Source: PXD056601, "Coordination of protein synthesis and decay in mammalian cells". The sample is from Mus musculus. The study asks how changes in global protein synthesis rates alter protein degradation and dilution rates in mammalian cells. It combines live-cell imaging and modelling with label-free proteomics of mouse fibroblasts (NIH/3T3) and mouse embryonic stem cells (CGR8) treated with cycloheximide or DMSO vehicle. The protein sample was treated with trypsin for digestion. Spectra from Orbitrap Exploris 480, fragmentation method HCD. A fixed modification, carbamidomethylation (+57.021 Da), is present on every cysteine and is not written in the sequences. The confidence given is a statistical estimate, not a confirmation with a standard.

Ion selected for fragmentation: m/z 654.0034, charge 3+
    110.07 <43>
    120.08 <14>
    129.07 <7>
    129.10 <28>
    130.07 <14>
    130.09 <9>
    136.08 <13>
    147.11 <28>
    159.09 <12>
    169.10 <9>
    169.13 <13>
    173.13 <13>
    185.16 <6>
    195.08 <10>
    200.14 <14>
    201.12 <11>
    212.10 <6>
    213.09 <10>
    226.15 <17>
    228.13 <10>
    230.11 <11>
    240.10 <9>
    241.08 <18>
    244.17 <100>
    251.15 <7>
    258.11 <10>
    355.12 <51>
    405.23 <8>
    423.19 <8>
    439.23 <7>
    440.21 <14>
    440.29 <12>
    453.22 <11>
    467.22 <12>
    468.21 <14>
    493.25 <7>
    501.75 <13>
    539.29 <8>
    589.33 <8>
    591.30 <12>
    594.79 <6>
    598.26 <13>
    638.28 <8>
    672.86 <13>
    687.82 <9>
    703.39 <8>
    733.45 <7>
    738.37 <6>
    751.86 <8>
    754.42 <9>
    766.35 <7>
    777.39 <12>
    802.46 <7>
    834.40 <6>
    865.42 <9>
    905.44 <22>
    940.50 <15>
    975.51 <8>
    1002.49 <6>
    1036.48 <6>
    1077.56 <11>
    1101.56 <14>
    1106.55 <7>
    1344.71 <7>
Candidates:
#1 QENLMPAVHWWQPVPK	secure
Modifications: none
Precursor error: +3.0 ppm
Intensity explained: 68%
Source protein: Inactive C-alpha-formylglycine-generating enzyme 2 (Sumf2, Q8BPG6)
Order not shown by the fragments: Q1-E2, N3-L4, P6-V8, W11-Q12, P13-V14
Peak annotations:
    110.07 <43> "imm H"
    120.08 <14> "unassigned"
    129.07 <7> "unassigned"
    129.10 <28> "y1-18"
    130.07 <14> "unassigned"
    130.09 <9> "y1-17"
    136.08 <13> "unassigned"
    147.11 <28> "y1"
    159.09 <12> "imm W"
    169.10 <9> "internal-PA"
    169.13 <13> "unassigned"
    173.13 <13> "unassigned"
    185.16 <6> "unassigned"
    195.08 <10> "unassigned"
    200.14 <14> "internal-NL-28"
    201.12 <11> "unassigned"
    212.10 <6> "unassigned"
    213.09 <10> "unassigned"
    226.15 <17> "y2-18"
    228.13 <10> "internal-NL"
    230.11 <11> "a2"
    240.10 <9> "b2-18"
    241.08 <18> "b2-17"
    244.17 <100> "y2"
    251.15 <7> "unassigned"
    258.11 <10> "b2"
    355.12 <51> "b3-17"
    405.23 <8> "unassigned"
    423.19 <8> "unassigned"
    439.23 <7> "unassigned"
    440.21 <14> "unassigned"
    440.29 <12> "y4"
    453.22 <11> "unassigned"
    467.22 <12> "b4-18"
    468.21 <14> "b4-17"
    493.25 <7> "unassigned"
    501.75 <13> "b9-18^2"
    539.29 <8> "y8^2"
    589.33 <8> "unassigned"
    591.30 <12> "internal-PAVHW"
    594.79 <6> "b10-18^2"
    598.26 <13> "b5-18"
    638.28 <8> "internal-HWWQ"
    672.86 <13> "y11^2"
    687.82 <9> "b11-18^2"
    703.39 <8> "unassigned"
    733.45 <7> "unassigned"
    738.37 <6> "y12^2"
    751.86 <8> "b12-18^2"
    754.42 <9> "y6"
    766.35 <7> "b7-18"
    777.39 <12> "internal-PAVHWW"
    802.46 <7> "unassigned"
    834.40 <6> "unassigned"
    865.42 <9> "b8-18"
    905.44 <22> "unassigned"
    940.50 <15> "y7"
    975.51 <8> "unassigned"
    1002.49 <6> "b9-18"
    1036.48 <6> "unassigned"
    1077.56 <11> "y8"
    1101.56 <14> "unassigned"
    1106.55 <7> "unassigned"
    1344.71 <7> "y11"